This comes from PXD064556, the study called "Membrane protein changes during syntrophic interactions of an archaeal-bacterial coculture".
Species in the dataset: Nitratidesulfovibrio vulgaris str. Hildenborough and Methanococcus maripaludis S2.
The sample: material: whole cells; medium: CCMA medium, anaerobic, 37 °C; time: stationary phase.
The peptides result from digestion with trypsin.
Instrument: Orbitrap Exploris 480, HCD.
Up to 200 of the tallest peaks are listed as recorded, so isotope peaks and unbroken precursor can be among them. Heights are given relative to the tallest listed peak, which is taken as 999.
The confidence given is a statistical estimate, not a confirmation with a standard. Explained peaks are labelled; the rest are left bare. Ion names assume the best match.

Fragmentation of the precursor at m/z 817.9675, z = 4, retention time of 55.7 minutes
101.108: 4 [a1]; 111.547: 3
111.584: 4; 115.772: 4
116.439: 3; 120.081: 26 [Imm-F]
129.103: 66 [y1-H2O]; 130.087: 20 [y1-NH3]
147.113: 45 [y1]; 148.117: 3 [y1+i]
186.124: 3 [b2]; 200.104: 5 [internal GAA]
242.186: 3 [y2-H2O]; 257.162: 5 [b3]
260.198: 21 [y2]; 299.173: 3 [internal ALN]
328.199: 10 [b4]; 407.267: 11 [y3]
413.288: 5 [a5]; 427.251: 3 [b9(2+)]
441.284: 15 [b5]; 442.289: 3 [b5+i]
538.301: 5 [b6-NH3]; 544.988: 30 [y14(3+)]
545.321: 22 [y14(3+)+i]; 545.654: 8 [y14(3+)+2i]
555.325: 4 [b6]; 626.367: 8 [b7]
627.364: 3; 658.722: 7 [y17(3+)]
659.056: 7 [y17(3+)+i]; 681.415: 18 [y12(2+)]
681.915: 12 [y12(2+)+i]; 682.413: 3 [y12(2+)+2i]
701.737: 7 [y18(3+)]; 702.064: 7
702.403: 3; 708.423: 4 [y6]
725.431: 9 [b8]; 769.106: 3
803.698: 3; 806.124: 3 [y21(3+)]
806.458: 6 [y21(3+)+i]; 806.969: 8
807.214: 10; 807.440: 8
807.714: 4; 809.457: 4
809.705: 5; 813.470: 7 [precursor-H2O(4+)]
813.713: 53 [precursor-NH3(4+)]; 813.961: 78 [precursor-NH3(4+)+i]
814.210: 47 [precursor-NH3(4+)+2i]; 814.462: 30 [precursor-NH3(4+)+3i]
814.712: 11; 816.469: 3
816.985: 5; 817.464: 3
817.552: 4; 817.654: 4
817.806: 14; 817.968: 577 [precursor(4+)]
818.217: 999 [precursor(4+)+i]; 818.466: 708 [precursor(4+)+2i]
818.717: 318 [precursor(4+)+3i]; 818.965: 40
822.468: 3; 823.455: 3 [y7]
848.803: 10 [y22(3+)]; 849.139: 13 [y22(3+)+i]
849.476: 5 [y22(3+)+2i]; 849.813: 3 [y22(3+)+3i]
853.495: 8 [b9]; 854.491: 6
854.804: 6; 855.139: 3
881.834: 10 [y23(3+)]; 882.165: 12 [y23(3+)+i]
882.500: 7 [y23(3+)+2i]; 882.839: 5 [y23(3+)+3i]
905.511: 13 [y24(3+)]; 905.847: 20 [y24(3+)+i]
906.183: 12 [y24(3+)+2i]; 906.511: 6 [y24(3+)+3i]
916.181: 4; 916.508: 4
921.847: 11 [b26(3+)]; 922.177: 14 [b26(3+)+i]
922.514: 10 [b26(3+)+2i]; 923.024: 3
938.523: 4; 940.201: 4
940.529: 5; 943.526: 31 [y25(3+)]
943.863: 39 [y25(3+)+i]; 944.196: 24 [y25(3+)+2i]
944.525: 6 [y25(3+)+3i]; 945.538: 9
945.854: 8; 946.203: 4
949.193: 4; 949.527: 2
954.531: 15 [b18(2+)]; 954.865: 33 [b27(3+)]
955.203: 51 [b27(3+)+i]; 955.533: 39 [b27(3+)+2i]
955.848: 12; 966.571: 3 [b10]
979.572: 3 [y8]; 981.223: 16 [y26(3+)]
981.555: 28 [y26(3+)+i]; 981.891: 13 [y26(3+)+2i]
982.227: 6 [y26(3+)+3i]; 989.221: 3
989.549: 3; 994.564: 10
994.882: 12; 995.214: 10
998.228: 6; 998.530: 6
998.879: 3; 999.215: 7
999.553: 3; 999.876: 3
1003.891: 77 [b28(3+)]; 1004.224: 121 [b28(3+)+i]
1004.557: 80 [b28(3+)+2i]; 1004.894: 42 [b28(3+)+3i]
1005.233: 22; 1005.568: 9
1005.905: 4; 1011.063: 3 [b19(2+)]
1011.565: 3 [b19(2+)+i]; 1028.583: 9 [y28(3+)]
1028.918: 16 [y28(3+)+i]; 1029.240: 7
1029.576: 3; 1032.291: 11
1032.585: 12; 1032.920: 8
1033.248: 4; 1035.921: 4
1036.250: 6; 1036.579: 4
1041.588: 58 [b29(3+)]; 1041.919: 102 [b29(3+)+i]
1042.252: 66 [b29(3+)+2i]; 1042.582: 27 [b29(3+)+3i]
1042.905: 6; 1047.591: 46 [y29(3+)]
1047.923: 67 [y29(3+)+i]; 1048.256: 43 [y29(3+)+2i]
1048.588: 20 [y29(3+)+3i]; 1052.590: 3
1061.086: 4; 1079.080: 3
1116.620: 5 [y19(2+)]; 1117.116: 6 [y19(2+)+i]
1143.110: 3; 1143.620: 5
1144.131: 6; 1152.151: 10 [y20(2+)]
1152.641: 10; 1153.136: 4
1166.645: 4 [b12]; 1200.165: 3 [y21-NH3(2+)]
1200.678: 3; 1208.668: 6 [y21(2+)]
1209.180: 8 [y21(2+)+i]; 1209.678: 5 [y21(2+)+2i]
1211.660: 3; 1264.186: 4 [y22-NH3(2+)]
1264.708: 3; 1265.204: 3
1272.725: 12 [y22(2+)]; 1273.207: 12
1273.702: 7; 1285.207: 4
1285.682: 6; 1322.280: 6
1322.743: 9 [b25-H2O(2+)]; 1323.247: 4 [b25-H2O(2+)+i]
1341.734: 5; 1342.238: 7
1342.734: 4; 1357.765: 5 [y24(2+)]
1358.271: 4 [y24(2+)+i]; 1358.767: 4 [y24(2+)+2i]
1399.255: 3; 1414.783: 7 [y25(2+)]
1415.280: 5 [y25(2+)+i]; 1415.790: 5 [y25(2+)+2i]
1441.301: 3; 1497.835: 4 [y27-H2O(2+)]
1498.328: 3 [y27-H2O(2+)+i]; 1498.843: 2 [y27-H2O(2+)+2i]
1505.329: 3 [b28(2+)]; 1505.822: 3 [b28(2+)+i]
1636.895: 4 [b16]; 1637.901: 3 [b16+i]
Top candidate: KGAALNAVQIAEELIDRDLVAVRDTTVFLK
Confidence: 99%
Precursor mass error: +6.7 ppm
Explained intensity: 90%
Protein: Aspartate-semialdehyde dehydrogenase (asd, Q726Q8)
Neutral mass: 3267.841 Da